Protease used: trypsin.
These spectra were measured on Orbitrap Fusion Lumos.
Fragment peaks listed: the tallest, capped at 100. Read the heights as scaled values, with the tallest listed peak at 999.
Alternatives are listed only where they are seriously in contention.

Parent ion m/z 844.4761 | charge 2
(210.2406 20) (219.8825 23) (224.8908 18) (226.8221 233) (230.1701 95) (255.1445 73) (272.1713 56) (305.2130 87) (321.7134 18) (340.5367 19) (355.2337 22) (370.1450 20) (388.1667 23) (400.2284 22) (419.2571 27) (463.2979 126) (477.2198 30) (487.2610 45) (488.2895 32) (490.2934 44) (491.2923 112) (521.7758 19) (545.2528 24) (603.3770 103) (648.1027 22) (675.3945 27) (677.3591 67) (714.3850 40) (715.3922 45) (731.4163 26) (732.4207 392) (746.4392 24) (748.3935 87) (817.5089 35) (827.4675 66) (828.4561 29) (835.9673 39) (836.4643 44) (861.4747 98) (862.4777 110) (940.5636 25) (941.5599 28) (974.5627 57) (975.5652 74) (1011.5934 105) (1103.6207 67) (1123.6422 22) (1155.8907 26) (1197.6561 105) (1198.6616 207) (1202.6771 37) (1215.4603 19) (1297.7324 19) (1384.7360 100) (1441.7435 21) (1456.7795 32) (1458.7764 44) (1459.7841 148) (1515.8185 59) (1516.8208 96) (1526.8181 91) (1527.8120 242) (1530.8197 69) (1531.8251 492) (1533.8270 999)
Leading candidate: (tmtpro)-WGEALIQVSQPR, confident
Chemical formula: C70[13C]7H123N19[15N]2O21
Error: -0.1 ppm
Backbone bonds with an ion: 8 of 11
Stretches of unproven order: G2-E3, Q7-V8, P11-R12
Assigned peaks: 272.1713 [y2+], 400.2284 [y3+], 487.2610 [y4+], 714.3850 [y6+], 827.4675 [y7+], 940.5636 [y8+], 1011.5934 [y9+], 1197.6561 [y11+], 491.2923 [b1+], 677.3591 [b3+], 748.3935 [b4+], 861.4747 [b5+], 974.5627 [b6+], 255.1445 [y2-NH3+], 463.2979 [a1+], 835.9673 [precursor-NH3++], 305.2130 [cleaved tag], 836.4643 [precursor-NH3++ 13C], 941.5599 [y8+ 13C]